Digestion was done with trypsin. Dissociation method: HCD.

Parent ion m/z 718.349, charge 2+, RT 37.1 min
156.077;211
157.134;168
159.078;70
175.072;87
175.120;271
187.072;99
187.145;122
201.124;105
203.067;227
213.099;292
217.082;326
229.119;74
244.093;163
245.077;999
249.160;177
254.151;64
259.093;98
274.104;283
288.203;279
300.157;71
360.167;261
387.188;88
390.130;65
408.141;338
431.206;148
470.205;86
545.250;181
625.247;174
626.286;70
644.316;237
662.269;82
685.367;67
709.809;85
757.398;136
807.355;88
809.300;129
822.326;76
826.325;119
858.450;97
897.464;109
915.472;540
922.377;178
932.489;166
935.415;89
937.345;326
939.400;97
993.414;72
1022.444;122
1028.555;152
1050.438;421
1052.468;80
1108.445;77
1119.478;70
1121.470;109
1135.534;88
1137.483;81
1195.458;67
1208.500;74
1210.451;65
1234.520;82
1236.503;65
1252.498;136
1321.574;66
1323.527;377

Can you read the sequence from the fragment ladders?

The precursor ion (m/z 718.349, charge 2+) has a neutral mass of 1434.683 Da.

y ladder, starting at 19.018 for water plus a proton, read from the C-terminus:
y1 156.077: +137.059 = H
y2 213.099: +57.022 = G
y3 360.167: +147.068 = F
y4 431.206: +71.039 = A
y5 545.250: +114.044 = N
y6 644.316: +99.066 = V
y7 757.398: +113.082 = L/I
y8 858.450: +101.052 = T
y9 915.472: +57.022 = G
y10 1028.555: +113.083 = L/I
From the last y ion up to MH+: 407.14 = residues not identified by this step

The b series goes from the N-terminus, and its starting value is a proton (1.007):
b2 245.077: +244.070 = tentatively D + E, or M(+15.99) + P, order unknown
b3 408.141: +163.064 = Y

These steps get as far as <gap 244.070>YLGTLVNAFGH, leaving the gaps open. L = Leu or Ile.

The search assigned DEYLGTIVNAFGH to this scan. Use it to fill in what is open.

The gap of 244.070 is DE, calculated 244.070.
Total: 1434.678 Da calculated, 1434.683 Da from the precursor.

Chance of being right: 99%
What each peak is: {"b2": 245.08, "y9": 915.47, "b3": 408.14, "a2": 217.08, "y2": 213.10, "y3": 360.17, "y6": 644.32, "y1": 156.08, "y5": 545.25, "y10": 1028.56, "y4": 431.21, "y7": 757.40, "y9-H2O": 897.46, "y8": 858.45, "b3-H2O": 390.13}